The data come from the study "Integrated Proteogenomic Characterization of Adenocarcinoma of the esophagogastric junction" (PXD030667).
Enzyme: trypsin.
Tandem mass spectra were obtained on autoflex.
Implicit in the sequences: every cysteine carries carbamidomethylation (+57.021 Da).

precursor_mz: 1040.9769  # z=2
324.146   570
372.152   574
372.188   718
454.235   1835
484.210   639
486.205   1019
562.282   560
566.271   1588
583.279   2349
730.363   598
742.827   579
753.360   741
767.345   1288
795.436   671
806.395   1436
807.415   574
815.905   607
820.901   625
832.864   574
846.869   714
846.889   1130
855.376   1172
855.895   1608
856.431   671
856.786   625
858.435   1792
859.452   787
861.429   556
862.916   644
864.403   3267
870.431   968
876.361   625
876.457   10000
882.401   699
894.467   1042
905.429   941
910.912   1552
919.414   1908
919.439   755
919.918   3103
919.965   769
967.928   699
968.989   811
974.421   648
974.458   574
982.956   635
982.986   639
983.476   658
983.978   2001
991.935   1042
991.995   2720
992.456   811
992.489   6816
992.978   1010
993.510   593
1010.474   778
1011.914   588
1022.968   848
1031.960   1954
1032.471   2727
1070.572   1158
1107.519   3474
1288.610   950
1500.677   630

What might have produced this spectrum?
ERPAEPLT(ph)PPPSYGHQPQ - 99%

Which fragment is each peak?
372.188 y3, 454.235 b4, 486.205 int(YGHQ), 566.271 y5, 583.279 b5, 806.395 b15-H3PO4 2+, 846.869 b15-NH3 2+, 855.376 b15 2+, 870.431 b16-H3PO4 2+, 876.457 b8-H3PO4, 910.912 b16-NH3 2+, 919.414 b16 2+, 919.918 b16 2+ isotope, 967.928 b17 2+, 974.421 b8, 991.995 parent-H3PO4 2+, 992.456 y9-H2O, 1010.474 y9, 1031.960 parent-H2O 2+, 1032.471 parent-NH3 2+, 1070.572 b10-H3PO4, 1107.519 y10

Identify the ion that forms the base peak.
You are looking at b8-H3PO4 at m/z 876.457, which corresponds to the first 8 residues (ERPAEPLT), charge 1+ after loss of phosphoric acid.

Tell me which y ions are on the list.
y3, y5, y9 and y10.

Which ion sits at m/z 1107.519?
For m/z 1107.519, the assignment is y10: the last 10 residues (PPPSYGHQPQ), charge 1+.

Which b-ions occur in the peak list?
b4, b5, b8, b15, b16 and b17.